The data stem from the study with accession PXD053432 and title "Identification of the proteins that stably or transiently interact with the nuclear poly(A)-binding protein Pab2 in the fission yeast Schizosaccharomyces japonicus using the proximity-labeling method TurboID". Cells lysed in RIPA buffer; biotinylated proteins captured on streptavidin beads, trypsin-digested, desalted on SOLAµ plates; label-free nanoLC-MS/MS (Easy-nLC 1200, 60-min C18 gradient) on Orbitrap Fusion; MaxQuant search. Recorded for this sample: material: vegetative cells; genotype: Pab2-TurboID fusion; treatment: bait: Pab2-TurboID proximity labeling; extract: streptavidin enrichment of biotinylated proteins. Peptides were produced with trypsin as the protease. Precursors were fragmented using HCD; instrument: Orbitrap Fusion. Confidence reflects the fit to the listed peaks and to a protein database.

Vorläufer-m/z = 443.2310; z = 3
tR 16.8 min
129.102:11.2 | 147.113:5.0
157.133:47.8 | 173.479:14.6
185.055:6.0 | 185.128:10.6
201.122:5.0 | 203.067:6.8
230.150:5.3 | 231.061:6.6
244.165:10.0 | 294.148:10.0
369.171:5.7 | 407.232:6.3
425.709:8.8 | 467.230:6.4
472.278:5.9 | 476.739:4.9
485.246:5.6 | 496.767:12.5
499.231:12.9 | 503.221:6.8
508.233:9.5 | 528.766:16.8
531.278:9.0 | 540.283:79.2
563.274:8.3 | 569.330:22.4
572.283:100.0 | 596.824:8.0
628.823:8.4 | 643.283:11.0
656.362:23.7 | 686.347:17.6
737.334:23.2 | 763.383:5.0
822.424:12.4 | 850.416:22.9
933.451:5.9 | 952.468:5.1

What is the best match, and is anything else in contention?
{"ALSSGDRPHLM(ox)K": "secure"}

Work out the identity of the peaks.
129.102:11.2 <y1-H2O> | 147.113:5.0 <y1>
157.133:47.8 <a2> | 173.479:14.6 <?>
185.055:6.0 <?> | 185.128:10.6 <b2>
201.122:5.0 <?> | 203.067:6.8 <?>
230.150:5.3 <y2-CH4SO> | 231.061:6.6 <?>
244.165:10.0 <a3> | 294.148:10.0 <y2>
369.171:5.7 <?> | 407.232:6.3 <y3>
425.709:8.8 <?> | 467.230:6.4 <?>
472.278:5.9 <?> | 476.739:4.9 <y8-NH3²⁺>
485.246:5.6 <y8²⁺> | 496.767:12.5 <y9-CH4SO²⁺>
499.231:12.9 <?> | 503.221:6.8 <?>
508.233:9.5 <?> | 528.766:16.8 <y9²⁺>
531.278:9.0 <?> | 540.283:79.2 <y10-CH4SO²⁺>
563.274:8.3 <y10-H2O²⁺> | 569.330:22.4 <?>
572.283:100.0 <y10²⁺> | 596.824:8.0 <y11-CH4SO²⁺>
628.823:8.4 <y11²⁺> | 643.283:11.0 <?>
656.362:23.7 <?> | 686.347:17.6 <?>
737.334:23.2 <?> | 763.383:5.0 <?>
822.424:12.4 <?> | 850.416:22.9 <?>
933.451:5.9 <?> | 952.468:5.1 <y8-NH3>

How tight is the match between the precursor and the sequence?
-0.2 ppm, based on a calculated m/z of 443.2311.

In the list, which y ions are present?
y1, y2, y3, y8, y9, y10 and y11.